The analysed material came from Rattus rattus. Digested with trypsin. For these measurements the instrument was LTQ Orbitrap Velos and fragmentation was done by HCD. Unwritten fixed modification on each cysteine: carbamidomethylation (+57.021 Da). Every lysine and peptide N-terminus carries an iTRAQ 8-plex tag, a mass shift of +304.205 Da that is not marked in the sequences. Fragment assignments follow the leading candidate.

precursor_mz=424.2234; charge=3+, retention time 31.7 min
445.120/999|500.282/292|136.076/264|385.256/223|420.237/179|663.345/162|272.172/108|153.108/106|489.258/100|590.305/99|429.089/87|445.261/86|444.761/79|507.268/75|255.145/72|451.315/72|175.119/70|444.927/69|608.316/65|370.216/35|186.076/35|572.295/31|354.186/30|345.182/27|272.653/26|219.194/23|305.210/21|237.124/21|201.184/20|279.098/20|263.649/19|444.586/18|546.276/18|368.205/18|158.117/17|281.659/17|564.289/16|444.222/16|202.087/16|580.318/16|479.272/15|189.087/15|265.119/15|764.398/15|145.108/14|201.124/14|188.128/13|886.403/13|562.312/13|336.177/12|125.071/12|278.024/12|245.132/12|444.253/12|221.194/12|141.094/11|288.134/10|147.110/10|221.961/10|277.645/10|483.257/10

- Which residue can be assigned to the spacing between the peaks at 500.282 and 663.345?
  A residue mass of 163.063, that of tyrosine (Y), matches the observed gap of 163.063.

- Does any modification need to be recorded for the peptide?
  No, none.

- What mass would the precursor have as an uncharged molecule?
  In daltons, 1269.648, from (m/z − 1.00728) × 3.

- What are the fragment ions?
  Imm-Y at 136.076 | y1 at 175.119 | int. ST at 189.087 | int. TY-CO at 237.124 | y2-NH3 at 255.145 | int. TY at 265.119 | y2 at 272.172 | int. YD at 279.098 | whole tag at 305.210 | y3 at 385.256 | b1 at 420.237 | a2 at 479.272 | y4-NH3 at 483.257 | b2-H2O at 489.258 | y4 at 500.282 | b2 at 507.268 | a3 at 580.318 | b3-H2O at 590.305 | b3 at 608.316 | y5 at 663.345 | y6 at 764.398 | b5 at 886.403

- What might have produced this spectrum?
  DSTYDLPR
Estimated probability: 0.99
Other possibilities: none found

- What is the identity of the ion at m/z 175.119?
  m/z 175.119 represents y1, namely the last residue (R), charge 1+.

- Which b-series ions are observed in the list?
  b1, b2, b3 and b5.

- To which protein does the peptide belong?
  GRB2-associated-binding protein 2 (Gab2, Q9EQH1, Rattus norvegicus), residues 260 to 267.

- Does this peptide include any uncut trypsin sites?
  No, none.